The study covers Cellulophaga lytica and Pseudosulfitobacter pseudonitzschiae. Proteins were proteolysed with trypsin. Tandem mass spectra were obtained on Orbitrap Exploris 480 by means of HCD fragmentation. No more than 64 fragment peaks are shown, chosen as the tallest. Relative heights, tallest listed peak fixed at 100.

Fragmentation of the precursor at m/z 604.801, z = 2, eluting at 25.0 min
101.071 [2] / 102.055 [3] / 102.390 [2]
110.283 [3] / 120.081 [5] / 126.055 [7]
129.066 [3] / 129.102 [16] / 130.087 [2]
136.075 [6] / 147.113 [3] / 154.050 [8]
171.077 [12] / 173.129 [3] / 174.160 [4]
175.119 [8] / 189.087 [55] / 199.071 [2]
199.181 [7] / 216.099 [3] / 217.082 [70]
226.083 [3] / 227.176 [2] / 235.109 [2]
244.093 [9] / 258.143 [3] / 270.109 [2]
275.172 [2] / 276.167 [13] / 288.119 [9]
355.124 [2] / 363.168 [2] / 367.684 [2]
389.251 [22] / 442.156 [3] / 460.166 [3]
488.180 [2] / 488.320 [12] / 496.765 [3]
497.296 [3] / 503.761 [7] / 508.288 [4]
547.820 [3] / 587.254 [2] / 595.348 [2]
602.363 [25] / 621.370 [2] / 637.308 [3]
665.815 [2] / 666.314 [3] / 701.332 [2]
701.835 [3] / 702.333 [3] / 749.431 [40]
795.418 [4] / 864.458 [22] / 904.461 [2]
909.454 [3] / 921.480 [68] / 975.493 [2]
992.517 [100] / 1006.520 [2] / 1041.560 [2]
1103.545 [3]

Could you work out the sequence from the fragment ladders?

The 2+ precursor at m/z 604.801 corresponds to a neutral mass of 1207.587 Da.

Reading from the C-terminal end, the y series starts at water plus a proton (19.018):
y1 175.119: +156.101 = R
y2 276.167: +101.048 = T
y3 389.251: +113.084 = L/I
y4 488.320: +99.069 = V
y5 602.363: +114.043 = N
y6 749.431: +147.068 = F
y7 864.458: +115.027 = D
y8 921.480: +57.022 = G
y9 992.517: +71.037 = A
Between the last y ion and the whole peptide (MH+): 216.08 = a gap that fits C + L/I, or D + T, or E + S (order open)

b series, read from the N-terminus, beginning at a proton (1.007):
b2 217.082: +216.075 = a gap that fits C + L/I, or D + T, or E + S (order open)
b3 288.119: +71.037 = A
b5 460.166: +172.047 = a gap that fits D + G (order open)

These singly charged ions give only part of the sequence: <gap 216.075>AGDFNVLTR. L stands for leucine or isoleucine, which have the same mass.

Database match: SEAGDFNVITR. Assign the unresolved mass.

- SE: calculated 216.075, observed 216.075
Its calculated mass is 1207.583 Da, and the precursor gives 1207.587.

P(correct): 0.99
Annotated peaks: y1 = 175.12, y2 = 276.17, y3 = 389.25, y4 = 488.32, y5 = 602.36, y6 = 749.43, y7 = 864.46, y8 = 921.48, y9 = 992.52, y9²⁺ = 496.77, b2 = 217.08, b3 = 288.12, b5 = 460.17, y8-NH3 = 904.46, y9-NH3 = 975.49, y10-H2O = 1103.55, b2-H2O = 199.07, b3-H2O = 270.11, b5-H2O = 442.16, a2 = 189.09, AG-CO internal = 101.07, AG internal = 129.07, AGD internal = 244.09, imm(E) = 102.06, imm(F) = 120.08